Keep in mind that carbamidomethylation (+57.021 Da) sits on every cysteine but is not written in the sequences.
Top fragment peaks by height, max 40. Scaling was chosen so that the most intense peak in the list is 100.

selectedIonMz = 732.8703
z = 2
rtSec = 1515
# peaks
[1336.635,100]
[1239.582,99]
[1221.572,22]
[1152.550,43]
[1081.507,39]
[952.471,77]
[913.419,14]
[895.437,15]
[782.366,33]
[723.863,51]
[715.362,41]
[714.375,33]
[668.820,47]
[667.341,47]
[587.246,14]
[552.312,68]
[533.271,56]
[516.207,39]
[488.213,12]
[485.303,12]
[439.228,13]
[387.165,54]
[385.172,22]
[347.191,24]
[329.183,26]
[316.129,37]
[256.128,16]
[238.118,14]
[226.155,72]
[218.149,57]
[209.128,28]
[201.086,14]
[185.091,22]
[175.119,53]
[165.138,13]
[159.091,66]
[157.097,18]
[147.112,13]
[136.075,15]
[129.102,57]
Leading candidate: KPSAEGLDDITYR
ID confidence: 99%
PTMs: none
Chemical formula: C63H101N17O23
Precursor error: +0.3 ppm
Intensity explained: 62%
Bond coverage: 10 of 12
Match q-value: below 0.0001
Fragment annotation:
ion	m/z
immonium Y	136.075
internal-PS-CO	157.097
y1+	175.119
internal-PS	185.091
internal-AE	201.086
b2-NH3+	209.128
b2+	226.155
internal-PSA-H2O	238.118
internal-PSA	256.128
internal-PSAE	385.172
y3+	439.228
y4+	552.312
y5+	667.341
y12++	668.820
p-H2O++	723.863
y6+	782.366
b9+	913.419
y8+	952.471
y9+	1081.507
y10+	1152.550
y11-H2O+	1221.572
y11+	1239.582
y12+	1336.635

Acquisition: Enzyme used for proteolysis: trypsin. Fragmentation was carried out by HCD, with Q Exactive as the instrument.